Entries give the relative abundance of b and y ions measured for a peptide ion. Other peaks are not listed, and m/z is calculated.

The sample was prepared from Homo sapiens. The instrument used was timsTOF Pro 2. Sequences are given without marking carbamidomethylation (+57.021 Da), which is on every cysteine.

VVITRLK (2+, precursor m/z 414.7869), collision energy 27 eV
630.430  1.00 = y5+; 517.346  0.48 = y4+; 729.498  0.32 = y6+; 416.298  0.09 = y3+; 569.377  0.08 = b5+; 682.461  0.05 = b6+

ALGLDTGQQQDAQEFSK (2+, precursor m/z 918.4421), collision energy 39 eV
824.378  1.00 = y7+; 571.309  0.96 = b6+; 1012.506  0.92 = b10+; 1455.671  0.91 = b14+; 355.234  0.88 = b4+; 884.447  0.86 = b9+;
381.213  0.68 = y3+; 709.352  0.65 = y6+; 1080.496  0.64 = y9+; 638.314  0.62 = y5+; 470.261  0.59 = b5+; 756.389  0.46 = b8+;
1366.623  0.44 = y12+; 1208.554  0.38 = y10+; 1481.650  0.34 = y13+; 952.437  0.33 = y8+; 1265.576  0.33 = y11+; 1198.570  0.22 = b12+;
510.256  0.07 = y4+

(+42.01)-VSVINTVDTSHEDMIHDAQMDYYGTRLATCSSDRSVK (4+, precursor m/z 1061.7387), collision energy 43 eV
932.455  1.00 = y16++; 441.271  0.98 = b4+; 489.314  0.66 = y4+; 1212.550  0.66 = y21++; 328.187  0.58 = b3+; 656.361  0.55 = b6+;
229.118  0.41 = b2+; 755.430  0.35 = b7+; 1537.775  0.07 = y14+

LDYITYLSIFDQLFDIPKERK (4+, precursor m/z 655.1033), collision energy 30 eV
606.313  1.00 = b5+; 657.404  0.86 = y5+; 824.956  0.80 = y13++; 770.488  0.60 = y6+; 868.473  0.57 = y14++; 516.795  0.57 = y8++;
1032.584  0.52 = y8+; 768.414  0.49 = y12++; 637.367  0.48 = y10++; 969.493  0.43 = b8+; 392.182  0.38 = b3+; 769.377  0.36 = b6+;
882.461  0.33 = b7+; 694.880  0.15 = y11++; 925.015  0.05 = y15++

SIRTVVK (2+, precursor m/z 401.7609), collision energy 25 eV
557.341  1.00 = b5+; 656.409  0.64 = b6+; 602.398  0.29 = y5+; 458.272  0.25 = b4+; 446.297  0.20 = y4+; 246.181  0.18 = y2+;
357.224  0.14 = b3+; 715.482  0.13 = y6+